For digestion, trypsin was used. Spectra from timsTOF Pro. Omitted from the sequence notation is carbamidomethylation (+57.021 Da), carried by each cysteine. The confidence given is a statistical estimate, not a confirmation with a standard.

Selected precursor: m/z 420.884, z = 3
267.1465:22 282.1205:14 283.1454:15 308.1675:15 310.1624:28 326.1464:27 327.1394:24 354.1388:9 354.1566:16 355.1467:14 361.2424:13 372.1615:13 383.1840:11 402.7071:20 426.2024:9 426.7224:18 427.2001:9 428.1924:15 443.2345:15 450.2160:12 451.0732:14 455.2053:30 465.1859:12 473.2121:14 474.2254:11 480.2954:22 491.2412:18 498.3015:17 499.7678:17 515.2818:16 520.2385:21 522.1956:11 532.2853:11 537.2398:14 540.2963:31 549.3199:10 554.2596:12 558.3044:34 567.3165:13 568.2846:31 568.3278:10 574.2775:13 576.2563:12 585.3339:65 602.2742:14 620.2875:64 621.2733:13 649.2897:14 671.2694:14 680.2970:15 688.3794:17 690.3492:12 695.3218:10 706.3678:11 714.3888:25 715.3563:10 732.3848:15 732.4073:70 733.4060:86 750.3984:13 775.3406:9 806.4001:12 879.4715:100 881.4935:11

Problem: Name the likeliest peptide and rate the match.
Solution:
  AYFFFSHTIK (confidence 99%)

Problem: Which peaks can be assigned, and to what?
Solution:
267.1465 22 unassigned
282.1205 14 unassigned
283.1454 15 unassigned
308.1675 15 unassigned
310.1624 28 unassigned
326.1464 27 internal-SHT
327.1394 24 unassigned
354.1388 9 unassigned
354.1566 16 unassigned
355.1467 14 unassigned
361.2424 13 y3
372.1615 13 unassigned
383.1840 11 unassigned
402.7071 20 unassigned
426.2024 9 unassigned
426.7224 18 unassigned
427.2001 9 unassigned
428.1924 15 unassigned
443.2345 15 unassigned
450.2160 12 unassigned
451.0732 14 unassigned
455.2053 30 unassigned
465.1859 12 unassigned
473.2121 14 internal-FSHT
474.2254 11 unassigned
480.2954 22 y4-H2O
491.2412 18 unassigned
498.3015 17 y4
499.7678 17 unassigned
515.2818 16 unassigned
520.2385 21 unassigned
522.1956 11 unassigned
532.2853 11 unassigned
537.2398 14 unassigned
540.2963 31 unassigned
549.3199 10 unassigned
554.2596 12 unassigned
558.3044 34 unassigned
567.3165 13 y5-H2O
568.2846 31 unassigned
568.3278 10 unassigned
574.2775 13 unassigned
576.2563 12 unassigned
585.3339 65 y5
602.2742 14 unassigned
620.2875 64 unassigned
621.2733 13 unassigned
649.2897 14 unassigned
671.2694 14 unassigned
680.2970 15 unassigned
688.3794 17 unassigned
690.3492 12 unassigned
695.3218 10 unassigned
706.3678 11 unassigned
714.3888 25 y6-H2O
715.3563 10 unassigned
732.3848 15 unassigned
732.4073 70 y6
733.4060 86 unassigned
750.3984 13 unassigned
775.3406 9 unassigned
806.4001 12 unassigned
879.4715 100 y7
881.4935 11 unassigned

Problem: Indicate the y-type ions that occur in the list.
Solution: y3, y4, y5, y6 and y7.

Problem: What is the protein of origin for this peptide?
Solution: Saccharopine dehydrogenase [NAD(+), L-lysine-forming] (SAMN05444388_102345, A0A1M5J264), residues 84 to 93; it is shared, with other genes numbering 1.

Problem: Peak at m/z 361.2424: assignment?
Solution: m/z: 361.2424 | Ion: y3 | Description: the last 3 residues (TIK), charge 1+